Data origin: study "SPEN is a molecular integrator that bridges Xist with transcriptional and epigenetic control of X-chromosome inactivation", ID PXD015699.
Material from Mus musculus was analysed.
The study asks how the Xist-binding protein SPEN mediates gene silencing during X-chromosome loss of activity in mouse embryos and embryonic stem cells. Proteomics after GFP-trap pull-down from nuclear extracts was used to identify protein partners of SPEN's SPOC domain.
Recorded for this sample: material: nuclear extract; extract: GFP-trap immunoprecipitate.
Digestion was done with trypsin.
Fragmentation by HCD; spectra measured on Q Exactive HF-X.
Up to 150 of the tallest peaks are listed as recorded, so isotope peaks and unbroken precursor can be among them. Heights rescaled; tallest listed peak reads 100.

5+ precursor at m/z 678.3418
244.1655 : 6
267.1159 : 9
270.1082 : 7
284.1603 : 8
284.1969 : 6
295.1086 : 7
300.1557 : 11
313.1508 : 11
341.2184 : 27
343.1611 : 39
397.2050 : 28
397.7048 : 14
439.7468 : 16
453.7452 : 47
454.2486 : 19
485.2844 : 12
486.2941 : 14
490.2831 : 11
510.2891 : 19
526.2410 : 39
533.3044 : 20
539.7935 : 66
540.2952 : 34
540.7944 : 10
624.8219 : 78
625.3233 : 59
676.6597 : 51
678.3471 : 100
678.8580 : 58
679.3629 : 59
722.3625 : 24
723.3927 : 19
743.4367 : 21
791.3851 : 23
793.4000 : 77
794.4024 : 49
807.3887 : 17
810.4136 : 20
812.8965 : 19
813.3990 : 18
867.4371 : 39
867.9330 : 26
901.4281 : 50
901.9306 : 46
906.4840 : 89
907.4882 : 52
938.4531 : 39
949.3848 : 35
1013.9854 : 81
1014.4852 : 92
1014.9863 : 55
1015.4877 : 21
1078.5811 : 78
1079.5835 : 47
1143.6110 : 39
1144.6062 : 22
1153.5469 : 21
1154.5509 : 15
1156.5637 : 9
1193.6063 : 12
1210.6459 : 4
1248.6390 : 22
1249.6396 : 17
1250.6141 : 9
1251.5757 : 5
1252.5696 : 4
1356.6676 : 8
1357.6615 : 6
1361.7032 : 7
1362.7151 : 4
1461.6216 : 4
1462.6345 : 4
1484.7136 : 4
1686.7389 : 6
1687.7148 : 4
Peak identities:
* 244.17 = y2
* 341.22 = y3
* 1078.58 = y9
* 539.79 = y9++
* 1193.61 = y10
* 1356.67 = y11
* 807.39 = y13++
* 901.43 = y15++
* 1013.99 = y17++
* 526.24 = b5
* 722.36 = b7
* 793.40 = b8
* 397.21 = b8++
* 906.48 = b9
* 453.75 = b9++
* 510.29 = b10++
* 1248.64 = b12
* 624.82 = b12++
* 284.20 = internal-VAL
* 313.15 = internal-PQS
* 343.16 = internal-LND
* 397.70 = b8++ iso1
* 454.25 = b9++ iso1
* 540.30 = y9++ iso1
* 540.79 = y9++ iso2
* 625.32 = b12++ iso1
* 794.40 = b8 iso1
* 901.93 = y15++ iso1
* 907.49 = b9 iso1
* 1014.49 = y17++ iso1
* 1014.99 = y17++ iso2
* 1015.49 = y17++ iso3
* 1079.58 = y9 iso1
* 1249.64 = b12 iso1
* 1357.66 = y11 iso1
Ranked matches:
* PGYHAPVALLNDIPQSTEQYDPFAEHRPPK [99%]
PTMs: none | Chemical formula: C154H227N41O46 | Precursor mass error: +1.2 ppm | Backbone bonds with an ion: 14 of 29 | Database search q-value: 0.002 | From protein: Splicing factor 3B subunit 1 (Sf3b1, Q99NB9) | Position in protein: 82-111 | Taxon: Mus musculus | Observed mass: 3386.673 Da